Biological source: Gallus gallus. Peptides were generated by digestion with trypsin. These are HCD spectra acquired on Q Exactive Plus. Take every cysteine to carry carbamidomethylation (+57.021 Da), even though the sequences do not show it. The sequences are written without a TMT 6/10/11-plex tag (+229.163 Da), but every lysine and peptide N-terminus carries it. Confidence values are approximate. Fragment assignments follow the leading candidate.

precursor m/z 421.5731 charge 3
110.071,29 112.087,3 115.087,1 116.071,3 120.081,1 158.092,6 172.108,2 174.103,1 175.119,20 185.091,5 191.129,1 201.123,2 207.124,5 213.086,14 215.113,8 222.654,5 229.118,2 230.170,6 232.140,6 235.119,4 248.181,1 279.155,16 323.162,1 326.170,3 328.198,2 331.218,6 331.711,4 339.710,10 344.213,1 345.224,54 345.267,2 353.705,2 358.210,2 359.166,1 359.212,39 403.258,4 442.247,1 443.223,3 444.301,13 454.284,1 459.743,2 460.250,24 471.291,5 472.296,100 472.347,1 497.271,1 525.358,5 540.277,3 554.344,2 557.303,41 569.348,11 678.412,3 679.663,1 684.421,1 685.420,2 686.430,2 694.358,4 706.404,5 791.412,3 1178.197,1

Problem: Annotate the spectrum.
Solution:
110.071,immonium H
112.087,immonium R-NH3
158.092,y1-NH3
175.119,y1
185.091,internal-PD-CO
201.123,internal-DI-CO
207.124,internal-PH-CO
213.086,internal-PD
215.113,y2-NH3
229.118,internal-DI
230.170,intact tag
232.140,y2
235.119,internal-PH
279.155,y5²⁺
326.170,internal-PDI
328.198,y3-NH3
331.218,a1
345.224,y3
353.705,b4²⁺
359.212,b1
443.223,y4-NH3
444.301,a2
454.284,b2-H2O
459.743,b6²⁺
460.250,y4
472.296,b2
540.277,y5-NH3
557.303,y5
569.348,b3
678.412,a4
694.358,y6
706.404,b4
791.412,y7

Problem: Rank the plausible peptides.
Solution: EIPHPDIGR
Certainty: secure